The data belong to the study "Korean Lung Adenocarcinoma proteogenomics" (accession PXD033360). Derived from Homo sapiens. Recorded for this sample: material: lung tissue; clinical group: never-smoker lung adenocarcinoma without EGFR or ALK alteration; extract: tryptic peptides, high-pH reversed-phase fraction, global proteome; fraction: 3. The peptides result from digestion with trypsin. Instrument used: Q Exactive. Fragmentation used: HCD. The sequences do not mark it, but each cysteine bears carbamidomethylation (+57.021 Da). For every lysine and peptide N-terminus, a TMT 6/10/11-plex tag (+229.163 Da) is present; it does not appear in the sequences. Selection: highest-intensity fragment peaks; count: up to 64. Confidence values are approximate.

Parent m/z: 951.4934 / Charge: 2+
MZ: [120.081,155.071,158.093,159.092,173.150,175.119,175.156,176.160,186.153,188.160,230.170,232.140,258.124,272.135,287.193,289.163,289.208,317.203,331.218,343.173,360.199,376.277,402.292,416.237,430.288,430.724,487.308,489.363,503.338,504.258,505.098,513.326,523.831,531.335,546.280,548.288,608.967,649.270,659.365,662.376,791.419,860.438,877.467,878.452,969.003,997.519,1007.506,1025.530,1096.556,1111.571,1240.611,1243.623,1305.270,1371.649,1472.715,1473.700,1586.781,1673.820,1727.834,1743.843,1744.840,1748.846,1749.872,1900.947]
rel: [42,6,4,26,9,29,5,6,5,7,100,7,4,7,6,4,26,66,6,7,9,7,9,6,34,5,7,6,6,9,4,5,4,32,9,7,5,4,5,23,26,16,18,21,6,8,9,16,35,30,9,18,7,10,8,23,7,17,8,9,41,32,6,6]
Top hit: SLTMESFAFLWAGGR (confidence 0.99)
Mods: only the fixed ones | Formula: C85[13C]4H133N20[15N]O23S | Calculated monoisotopic mass: 1900.9708 Da | Precursor error: +0.7 ppm | Bond coverage: 14 of 14 | Protein's organism: Homo sapiens | Cleavage: one end was not made by the enzyme | Stretches of unproven order: none
Peak labels: 230.170: whole tag, 317.203: b1, 120.081: Imm-F, 1096.556: b8, 430.288: b2, 531.335: b3, 1111.571: y10, 175.119: y1, 791.419: b5, 289.208: a1, 159.092: Imm-W, 662.376: b4, 878.452: b6, 1243.623: b9, 877.467: y8, 860.438: b6-H2O, 1371.649: y12, 402.292: a2, 504.258: y9-NH3 2+, 360.199: y4, 1007.506: b7-H2O, 546.280: y5, 1240.611: y11, 1472.715: y13, 232.140: y2, 343.173: y4-NH3, 272.135: y3-NH3, 503.338: a3, 659.365: y6, 513.326: b3-H2O, 430.724: y8-NH3 2+, 158.093: y1-NH3, 289.163: y3, 258.124: internal-WA